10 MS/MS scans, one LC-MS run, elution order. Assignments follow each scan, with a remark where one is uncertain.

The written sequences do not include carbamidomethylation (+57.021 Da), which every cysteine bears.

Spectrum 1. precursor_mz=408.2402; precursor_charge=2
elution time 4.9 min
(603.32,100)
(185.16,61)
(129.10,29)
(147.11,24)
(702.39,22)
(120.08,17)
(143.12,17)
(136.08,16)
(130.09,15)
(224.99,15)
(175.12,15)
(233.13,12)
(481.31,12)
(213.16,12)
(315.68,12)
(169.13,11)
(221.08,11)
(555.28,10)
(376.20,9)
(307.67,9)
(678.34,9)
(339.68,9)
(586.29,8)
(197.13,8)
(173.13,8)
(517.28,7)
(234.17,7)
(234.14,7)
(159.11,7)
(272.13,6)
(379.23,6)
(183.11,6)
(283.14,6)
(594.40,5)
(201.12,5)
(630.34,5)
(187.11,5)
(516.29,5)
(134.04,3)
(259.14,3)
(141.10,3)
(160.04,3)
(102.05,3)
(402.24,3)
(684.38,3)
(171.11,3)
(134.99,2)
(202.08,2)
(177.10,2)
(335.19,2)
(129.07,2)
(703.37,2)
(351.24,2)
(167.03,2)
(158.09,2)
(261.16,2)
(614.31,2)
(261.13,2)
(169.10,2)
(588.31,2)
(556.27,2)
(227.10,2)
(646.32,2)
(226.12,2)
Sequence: IVSNLNR
Confidence: 0.90
Other possibilities: n/a
Fragment assignments: 158.09: y1-NH3; 175.12: y1; 185.16: a2; 213.16: b2; 272.13: y2-NH3; 402.24: y3; 516.29: y4; 586.29: y5-NH3; 603.32: y5; 684.38: y6-H2O; 702.39: y6

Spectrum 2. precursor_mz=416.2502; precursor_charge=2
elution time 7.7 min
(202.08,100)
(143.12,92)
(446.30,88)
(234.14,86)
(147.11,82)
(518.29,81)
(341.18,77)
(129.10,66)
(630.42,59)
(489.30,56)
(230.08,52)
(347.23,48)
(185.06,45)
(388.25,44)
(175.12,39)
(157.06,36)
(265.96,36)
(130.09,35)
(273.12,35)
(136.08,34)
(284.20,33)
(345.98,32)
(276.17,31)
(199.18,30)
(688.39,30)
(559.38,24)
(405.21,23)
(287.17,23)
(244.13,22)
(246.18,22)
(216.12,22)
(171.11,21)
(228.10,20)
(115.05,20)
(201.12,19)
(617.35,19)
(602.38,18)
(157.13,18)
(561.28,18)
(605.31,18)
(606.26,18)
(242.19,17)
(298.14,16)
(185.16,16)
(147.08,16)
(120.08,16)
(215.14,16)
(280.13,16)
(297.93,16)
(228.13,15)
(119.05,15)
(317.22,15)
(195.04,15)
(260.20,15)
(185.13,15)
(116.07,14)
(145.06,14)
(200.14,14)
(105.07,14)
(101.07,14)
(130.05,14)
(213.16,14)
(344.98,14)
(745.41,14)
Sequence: SNAIVLSK
Confidence: 0.95
Other possibilities: n/a
Fragment assignments: 129.10: y1-H2O; 130.09: y1-NH3; 147.11: y1; 185.06: b2-NH3; 202.08: b2; 215.14: y4-NH3++; 234.14: y2; 273.12: b3; 284.20: internal AIV; 347.23: y3; 446.30: y4; 559.38: y5; 630.42: y6

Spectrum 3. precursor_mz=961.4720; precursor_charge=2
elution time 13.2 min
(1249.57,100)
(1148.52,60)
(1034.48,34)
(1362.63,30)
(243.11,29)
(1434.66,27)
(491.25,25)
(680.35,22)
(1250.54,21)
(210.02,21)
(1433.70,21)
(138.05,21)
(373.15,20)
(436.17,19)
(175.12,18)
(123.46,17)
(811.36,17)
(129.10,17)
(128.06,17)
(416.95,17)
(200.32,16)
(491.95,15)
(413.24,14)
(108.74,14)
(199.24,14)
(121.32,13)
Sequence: GNAFVALTNGGSNEVQTSR
Confidence: 0.90
Other possibilities: n/a
Fragment assignments: 175.12: y1; 243.11: b3; 373.15: b4-NH3; 491.25: y4; 1034.48: y10; 1148.52: y11; 1249.57: y12; 1433.70: y14

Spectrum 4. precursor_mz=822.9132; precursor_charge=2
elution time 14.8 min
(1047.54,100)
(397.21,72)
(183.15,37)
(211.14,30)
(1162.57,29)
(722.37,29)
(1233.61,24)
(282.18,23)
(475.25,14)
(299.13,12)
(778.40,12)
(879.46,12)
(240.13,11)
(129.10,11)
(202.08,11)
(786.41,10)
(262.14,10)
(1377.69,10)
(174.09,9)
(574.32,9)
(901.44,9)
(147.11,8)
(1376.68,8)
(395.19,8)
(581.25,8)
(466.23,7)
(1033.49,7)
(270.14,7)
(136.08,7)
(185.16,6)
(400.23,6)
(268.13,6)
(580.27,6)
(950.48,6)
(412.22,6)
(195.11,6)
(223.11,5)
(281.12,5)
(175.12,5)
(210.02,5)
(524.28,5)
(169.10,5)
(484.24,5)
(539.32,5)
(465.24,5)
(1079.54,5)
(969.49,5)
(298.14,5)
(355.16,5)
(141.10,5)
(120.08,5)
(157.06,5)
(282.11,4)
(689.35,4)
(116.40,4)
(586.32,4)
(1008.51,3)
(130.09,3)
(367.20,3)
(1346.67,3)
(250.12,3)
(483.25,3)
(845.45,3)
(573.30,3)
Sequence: NSPLADPATGFVNVDK
Confidence: 0.99
Other possibilities: n/a
Fragment assignments: 120.08: F immonium; 129.10: y1-H2O; 130.09: y1-NH3; 141.10: internal PA-CO; 147.11: y1; 169.10: internal PA; 174.09: a2; 183.15: internal PL-CO; 202.08: b2; 211.14: internal PL; 262.14: y2; 270.14: internal PAT; 281.12: b3-H2O; 282.11: b3-NH3; 282.18: internal PLA; 299.13: b3; 355.16: internal ADPA; 395.19: b4-NH3; 397.21: internal PLAD; 412.22: b4; 465.24: b5-H2O; 466.23: b5-NH3; 475.25: y4; 483.25: b5; 524.28: y10++; 573.30: internal PATGFV; 574.32: y5; 580.27: b6-H2O; 581.25: b6-NH3; 722.37: y14++; 778.40: y7; 879.46: y8; 1047.54: y10; 1162.57: y11; 1233.61: y12

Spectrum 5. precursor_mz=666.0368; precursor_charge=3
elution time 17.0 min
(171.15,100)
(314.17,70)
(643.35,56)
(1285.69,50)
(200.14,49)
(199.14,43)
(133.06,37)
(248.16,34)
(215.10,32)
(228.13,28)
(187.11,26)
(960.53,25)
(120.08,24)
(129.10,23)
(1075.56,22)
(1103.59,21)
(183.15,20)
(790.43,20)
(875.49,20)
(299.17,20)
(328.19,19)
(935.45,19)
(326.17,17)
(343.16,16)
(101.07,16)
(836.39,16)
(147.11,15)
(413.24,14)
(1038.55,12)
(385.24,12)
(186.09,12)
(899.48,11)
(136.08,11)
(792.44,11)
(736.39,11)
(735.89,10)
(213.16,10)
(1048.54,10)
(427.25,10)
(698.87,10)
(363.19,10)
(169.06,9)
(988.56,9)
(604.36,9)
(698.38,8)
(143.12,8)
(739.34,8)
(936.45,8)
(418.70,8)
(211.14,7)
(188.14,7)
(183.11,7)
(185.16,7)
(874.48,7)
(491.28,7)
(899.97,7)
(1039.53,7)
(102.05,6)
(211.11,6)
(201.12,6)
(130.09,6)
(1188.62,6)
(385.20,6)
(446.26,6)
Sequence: VVDVLGQPIDGLGELKDTK
Confidence: 0.99
Other possibilities: n/a
Fragment assignments: 101.07: Q immonium; 102.05: E immonium; 129.10: y1-H2O; 130.09: y1-NH3; 147.11: y1; 171.15: a2; 183.15: internal PI-CO; 185.16: internal VL-CO; 186.09: internal GQ; 187.11: internal VD-CO; 199.14: b2; 211.14: internal PI; 213.16: internal VL; 215.10: internal VD; 228.13: internal GLG; 248.16: y2; 299.17: internal LGQ; 314.17: b3; 326.17: internal PID; 328.19: internal DVL; 343.16: internal DGLG; 363.19: y3; 385.20: internal DVLG; 385.24: a4; 413.24: b4; 427.25: internal VDVL; 491.28: y4; 604.36: y5; 643.35: y12++; 698.38: y13-H2O++; 698.87: y13-NH3++; 735.89: y14++; 736.39: y14++ 13C; 790.43: y7; 792.44: y15++; 899.48: y17++; 960.53: y9; 1075.56: y10; 1285.69: y12

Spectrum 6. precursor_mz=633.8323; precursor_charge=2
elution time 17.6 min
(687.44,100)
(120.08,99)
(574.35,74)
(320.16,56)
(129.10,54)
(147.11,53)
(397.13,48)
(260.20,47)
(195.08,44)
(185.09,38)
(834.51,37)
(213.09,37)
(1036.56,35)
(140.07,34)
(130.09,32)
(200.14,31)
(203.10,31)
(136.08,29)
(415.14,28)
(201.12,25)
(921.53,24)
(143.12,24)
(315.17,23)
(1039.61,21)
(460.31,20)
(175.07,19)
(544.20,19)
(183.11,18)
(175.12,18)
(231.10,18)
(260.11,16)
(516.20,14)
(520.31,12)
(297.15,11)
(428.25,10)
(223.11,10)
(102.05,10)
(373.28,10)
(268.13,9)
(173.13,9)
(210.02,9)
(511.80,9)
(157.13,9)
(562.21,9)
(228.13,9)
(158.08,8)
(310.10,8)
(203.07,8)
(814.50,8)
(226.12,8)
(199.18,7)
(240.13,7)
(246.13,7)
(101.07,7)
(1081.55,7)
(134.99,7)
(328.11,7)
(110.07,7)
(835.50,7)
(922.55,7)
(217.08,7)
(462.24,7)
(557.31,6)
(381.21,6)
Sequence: ETDSFINSILK
Confidence: 0.99
Other possibilities: n/a
Fragment assignments: 102.05: a1; 120.08: F immonium; 129.10: y1-H2O; 130.09: y1-NH3; 147.11: y1; 173.13: internal SI-CO; 175.07: internal DS-CO; 183.11: internal SI-H2O; 200.14: internal IN-CO; 201.12: internal SI; 203.07: internal DS; 203.10: a2; 213.09: b2-H2O; 217.08: internal TD; 228.13: internal IN; 231.10: b2; 260.20: y2; 297.15: internal INS-H2O; 315.17: internal INS; 328.11: b3-H2O; 373.28: y3; 415.14: b4-H2O; 428.25: internal INSI; 460.31: y4; 462.24: internal SFIN; 562.21: b5-H2O; 574.35: y5; 687.44: y6; 834.51: y7; 921.53: y8; 1036.56: y9

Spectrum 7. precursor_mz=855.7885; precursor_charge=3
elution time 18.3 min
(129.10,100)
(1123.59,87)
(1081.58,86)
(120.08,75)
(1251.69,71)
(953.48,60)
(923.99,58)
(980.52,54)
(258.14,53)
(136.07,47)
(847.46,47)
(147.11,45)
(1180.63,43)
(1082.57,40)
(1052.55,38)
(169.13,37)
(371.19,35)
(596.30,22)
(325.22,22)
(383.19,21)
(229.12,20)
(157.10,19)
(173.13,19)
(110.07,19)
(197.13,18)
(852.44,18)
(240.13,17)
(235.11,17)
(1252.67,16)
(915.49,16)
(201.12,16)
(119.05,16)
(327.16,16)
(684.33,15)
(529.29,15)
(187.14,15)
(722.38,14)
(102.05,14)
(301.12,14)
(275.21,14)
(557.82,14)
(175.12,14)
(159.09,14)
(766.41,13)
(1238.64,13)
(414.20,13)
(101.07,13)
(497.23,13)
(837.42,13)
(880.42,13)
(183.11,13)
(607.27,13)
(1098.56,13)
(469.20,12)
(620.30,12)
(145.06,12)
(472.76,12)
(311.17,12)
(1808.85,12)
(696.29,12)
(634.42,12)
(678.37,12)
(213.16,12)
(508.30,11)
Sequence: no peptide assigned

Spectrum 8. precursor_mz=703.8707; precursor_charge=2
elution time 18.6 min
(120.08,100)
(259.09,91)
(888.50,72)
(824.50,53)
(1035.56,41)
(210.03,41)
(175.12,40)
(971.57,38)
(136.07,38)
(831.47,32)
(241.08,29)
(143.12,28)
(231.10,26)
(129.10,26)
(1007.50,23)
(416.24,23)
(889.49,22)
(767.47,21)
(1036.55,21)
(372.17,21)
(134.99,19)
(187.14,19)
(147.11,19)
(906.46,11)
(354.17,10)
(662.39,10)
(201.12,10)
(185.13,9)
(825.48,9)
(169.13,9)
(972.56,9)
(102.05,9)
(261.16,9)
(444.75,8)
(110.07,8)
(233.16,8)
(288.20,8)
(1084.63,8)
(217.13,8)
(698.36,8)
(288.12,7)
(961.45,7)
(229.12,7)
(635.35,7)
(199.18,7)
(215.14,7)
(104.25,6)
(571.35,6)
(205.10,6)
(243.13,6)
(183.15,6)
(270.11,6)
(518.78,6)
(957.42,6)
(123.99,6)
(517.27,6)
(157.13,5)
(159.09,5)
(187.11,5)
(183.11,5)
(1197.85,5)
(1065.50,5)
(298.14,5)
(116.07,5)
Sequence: EEIFGPVM[Oxidation]SILR
Confidence: 0.90
Other possibilities: n/a
Fragment assignments: 102.05: a1; 120.08: F immonium; 175.12: y1; 183.11: internal SI-H2O; 201.12: internal SI; 205.10: internal FG; 215.14: internal EI-CO; 231.10: a2; 233.16: internal IF-CO; 241.08: b2-H2O; 243.13: internal EI; 259.09: b2; 261.16: internal IF; 288.20: y2; 354.17: b3-H2O; 372.17: b3; 416.24: y7++; 444.75: y8++; 571.35: y5-CH4SO; 635.35: y5; 767.47: y7-CH4SO; 831.47: y7; 888.50: y8; 1035.56: y9
Probable second peptide in the scan: ADTLTDEINFLR, charge 2, m/z 704.36; its peaks: 288.12: b3; 662.39: y5; 906.46: y7; 1007.50: y8

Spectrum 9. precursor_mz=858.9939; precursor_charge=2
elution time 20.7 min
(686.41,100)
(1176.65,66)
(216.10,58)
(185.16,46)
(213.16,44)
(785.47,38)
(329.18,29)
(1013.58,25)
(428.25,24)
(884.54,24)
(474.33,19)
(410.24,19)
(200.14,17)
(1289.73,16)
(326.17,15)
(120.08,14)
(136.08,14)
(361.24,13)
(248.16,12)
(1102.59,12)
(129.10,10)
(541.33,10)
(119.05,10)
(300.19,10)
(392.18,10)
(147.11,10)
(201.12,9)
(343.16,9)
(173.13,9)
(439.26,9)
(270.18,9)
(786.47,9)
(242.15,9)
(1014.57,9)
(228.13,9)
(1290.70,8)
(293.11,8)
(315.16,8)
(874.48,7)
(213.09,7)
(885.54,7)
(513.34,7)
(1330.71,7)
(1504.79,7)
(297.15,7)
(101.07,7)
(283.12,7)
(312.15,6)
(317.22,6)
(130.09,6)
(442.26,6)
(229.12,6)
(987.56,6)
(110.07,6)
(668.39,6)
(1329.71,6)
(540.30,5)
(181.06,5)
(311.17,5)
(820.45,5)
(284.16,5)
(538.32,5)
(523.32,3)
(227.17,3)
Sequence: LVSQIYEVVPDILTK
Confidence: 0.99
Other possibilities: n/a
Fragment assignments: 101.07: Q immonium; 129.10: y1-H2O; 130.09: y1-NH3; 136.08: Y immonium; 147.11: y1; 185.16: a2; 201.12: internal EV-CO; 213.09: internal PD; 213.16: b2; 216.10: internal SQ; 227.17: internal IL; 229.12: internal EV; 242.15: internal QI; 248.16: y2; 293.11: internal YE; 297.15: internal VSQ-H2O; 300.19: b3; 311.17: internal SQI-H2O; 312.15: internal VPD; 315.16: internal VSQ; 326.17: internal PDI; 329.18: internal SQI; 361.24: y3; 392.18: internal YEV; 410.24: b4-H2O; 428.25: b4; 439.26: internal PDIL; 474.33: y4; 513.34: a5; 523.32: b5-H2O; 541.33: b5; 668.39: y6-H2O; 686.41: y6; 785.47: y7; 884.54: y8; 1013.58: y9; 1176.65: y10; 1289.73: y11

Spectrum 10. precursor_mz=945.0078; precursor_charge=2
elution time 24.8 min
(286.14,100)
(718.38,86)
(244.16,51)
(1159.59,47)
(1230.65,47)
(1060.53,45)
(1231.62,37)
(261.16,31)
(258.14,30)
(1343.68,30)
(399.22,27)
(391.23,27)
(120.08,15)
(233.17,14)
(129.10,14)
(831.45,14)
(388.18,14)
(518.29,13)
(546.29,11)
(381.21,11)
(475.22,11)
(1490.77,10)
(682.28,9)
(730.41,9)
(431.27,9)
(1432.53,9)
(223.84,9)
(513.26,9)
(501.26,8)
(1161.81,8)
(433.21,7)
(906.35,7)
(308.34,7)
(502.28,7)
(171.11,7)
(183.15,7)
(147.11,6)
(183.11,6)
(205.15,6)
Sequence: DGILFLAVDNLPTEFPK
Confidence: 0.99
Other possibilities: n/a
Fragment assignments: 120.08: F immonium; 129.10: y1-H2O; 147.11: y1; 171.11: internal GI; 233.17: internal LF-CO; 244.16: y2; 258.14: a3; 261.16: internal LF; 286.14: b3; 381.21: b4-H2O; 391.23: y3; 399.22: b4; 431.27: internal GILF; 475.22: internal PTEF; 518.29: a5; 546.29: b5; 718.38: y6; 730.41: b7; 831.45: y7; 1060.53: y9; 1159.59: y10; 1230.65: y11; 1490.77: y13

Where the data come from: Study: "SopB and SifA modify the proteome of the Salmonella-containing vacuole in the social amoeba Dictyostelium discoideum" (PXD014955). Species in the dataset: Dictyostelium discoideum and Salmonella enterica subsp. enterica serovar Typhimurium str. 14028S. Conditions of this sample: fraction: gel slice 5. Proteins were digested with trypsin. The measurements used Q Exactive as the mass spectrometer and HCD for fragmentation.